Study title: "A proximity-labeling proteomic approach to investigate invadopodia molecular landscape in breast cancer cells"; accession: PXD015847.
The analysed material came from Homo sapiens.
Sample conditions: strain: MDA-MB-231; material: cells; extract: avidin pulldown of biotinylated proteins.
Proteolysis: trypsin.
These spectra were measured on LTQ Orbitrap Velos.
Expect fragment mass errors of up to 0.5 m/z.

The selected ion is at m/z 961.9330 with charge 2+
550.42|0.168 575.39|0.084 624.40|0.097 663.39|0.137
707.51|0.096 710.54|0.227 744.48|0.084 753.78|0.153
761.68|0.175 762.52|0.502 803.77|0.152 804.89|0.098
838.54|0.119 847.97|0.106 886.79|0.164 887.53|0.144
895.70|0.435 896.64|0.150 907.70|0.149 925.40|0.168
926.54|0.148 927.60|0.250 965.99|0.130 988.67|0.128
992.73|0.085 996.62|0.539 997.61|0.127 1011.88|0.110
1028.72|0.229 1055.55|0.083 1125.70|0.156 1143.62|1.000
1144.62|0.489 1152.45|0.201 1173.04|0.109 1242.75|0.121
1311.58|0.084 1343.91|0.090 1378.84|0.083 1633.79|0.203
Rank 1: [Formyl]-FSESTTVFTGQC[Carbamidomethyl]FIDR
Confidence: 60%
Also possible: FSES[Formyl]TTVFTGQC[Carbamidomethyl]FIDR (10%); FS[Formyl]ESTTVFTGQC[Carbamidomethyl]FIDR (10%); FSEST[Formyl]TVFTGQC[Carbamidomethyl]FIDR (10%)
These differ only in where the modification sits.
From protein: Avidin (AVD, P02701); Position in protein: 96-111; Species: Gallus gallus; Neutral mass: 1921.851 Da
Annotated peaks, taking the likeliest candidate:
mz,ion
1143.62,y9
996.62,y8
762.52,b7-H2O
1144.62,y9 isotope
895.70,y7
927.60,b8
1028.72,b9
710.54,y5
1633.79,b14
550.42,y4
1125.70,y9-H2O
896.64,y7 isotope
663.39,b6-H2O
997.61,y8 isotope
1242.75,y10
838.54,y6
1343.91,y11